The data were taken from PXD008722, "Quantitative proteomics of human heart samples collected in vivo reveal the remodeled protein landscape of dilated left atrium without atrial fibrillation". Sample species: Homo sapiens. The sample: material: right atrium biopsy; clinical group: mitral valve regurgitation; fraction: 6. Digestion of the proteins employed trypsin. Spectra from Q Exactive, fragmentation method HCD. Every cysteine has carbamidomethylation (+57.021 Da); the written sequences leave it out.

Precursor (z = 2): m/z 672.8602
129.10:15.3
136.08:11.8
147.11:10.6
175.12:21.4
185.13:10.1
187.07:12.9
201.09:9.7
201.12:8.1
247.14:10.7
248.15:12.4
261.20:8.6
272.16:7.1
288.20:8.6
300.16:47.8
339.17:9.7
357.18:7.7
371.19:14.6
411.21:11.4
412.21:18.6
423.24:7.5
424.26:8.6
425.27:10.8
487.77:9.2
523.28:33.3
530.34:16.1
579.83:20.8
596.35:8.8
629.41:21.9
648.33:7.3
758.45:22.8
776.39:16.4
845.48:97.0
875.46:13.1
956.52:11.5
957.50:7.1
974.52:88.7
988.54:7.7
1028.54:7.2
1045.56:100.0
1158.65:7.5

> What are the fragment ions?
{"y1 +R": 175.12, "y2 +L": 288.20, "y4 +NK": 530.34, "y5 +V": 629.41, "y6 +Q(deam)": 758.45, "y7 +S": 845.48, "y7++": 423.24, "y8 +E": 974.52, "y8++": 487.77, "y9 +A": 1045.56, "y9++": 523.28, "y10 +I": 1158.65, "y10++": 579.83, "b2 +AD": 187.07, "b3 +I": 300.16, "b4 +A": 371.19, "y8-H2O": 956.52, "y8-NH3": 957.50, "y9-NH3": 1028.54, "a3": 272.16, "IA internal": 185.13, "AE internal": 201.09}

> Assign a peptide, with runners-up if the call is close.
{"ADIAESQ(deam)VNKLR": 0.99}

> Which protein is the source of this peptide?
Myosin-2 (MYH2, Q9UKX2), residues 1916 to 1927 (other genes whose proteins hold it: 7).

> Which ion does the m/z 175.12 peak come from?
The ion at m/z 175.12 is y1, corresponding to the last residue (R), charge 1+.

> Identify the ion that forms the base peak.
m/z 1045.56 is labelled y9, which refers to the last 9 residues (AESQVNKLR), charge 1+.